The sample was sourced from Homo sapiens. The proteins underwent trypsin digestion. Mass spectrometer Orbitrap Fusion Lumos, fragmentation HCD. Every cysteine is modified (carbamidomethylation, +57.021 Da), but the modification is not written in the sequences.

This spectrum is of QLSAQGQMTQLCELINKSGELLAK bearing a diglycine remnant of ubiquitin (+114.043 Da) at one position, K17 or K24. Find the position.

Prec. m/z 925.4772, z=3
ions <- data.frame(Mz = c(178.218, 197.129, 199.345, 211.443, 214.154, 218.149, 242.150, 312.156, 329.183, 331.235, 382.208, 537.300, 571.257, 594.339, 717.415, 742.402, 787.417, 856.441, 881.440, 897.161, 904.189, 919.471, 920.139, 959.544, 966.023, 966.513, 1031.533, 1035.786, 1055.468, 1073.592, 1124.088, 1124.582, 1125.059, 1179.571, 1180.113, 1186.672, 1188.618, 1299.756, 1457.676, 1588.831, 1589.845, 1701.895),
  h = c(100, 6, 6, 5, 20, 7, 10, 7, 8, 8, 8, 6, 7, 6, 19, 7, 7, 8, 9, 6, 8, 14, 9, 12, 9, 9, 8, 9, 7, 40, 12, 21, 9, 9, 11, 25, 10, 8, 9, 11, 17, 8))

The modification is on K17: QLSAQGQMTQLCELINK[GG]SGELLAK. Ion(s) y2 at 218.149, y3 at 331.235 and y7 at 717.415: match for K17, no match for K24.

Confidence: 99%
Annotation: {"y2": 218.149, "y3": 331.235, "y7": 717.415, "y8": 959.544, "y9": 1073.592, "y9 2+": 537.300, "y10": 1186.672, "y11": 1299.756, "y13": 1588.831, "y14": 1701.895, "y16 2+": 966.023, "y17 2+": 1031.533, "y19 2+": 1124.088, "b2": 242.150, "b3": 329.183, "y20-NH3 2+": 1179.571, "b3-NH3": 312.156, "b4-H2O": 382.208, "b13-H2O": 1457.676, "a2": 214.154, "parent-H2O 3+": 919.471, "y19 2+ 13C": 1124.582, "y13 13C": 1589.845}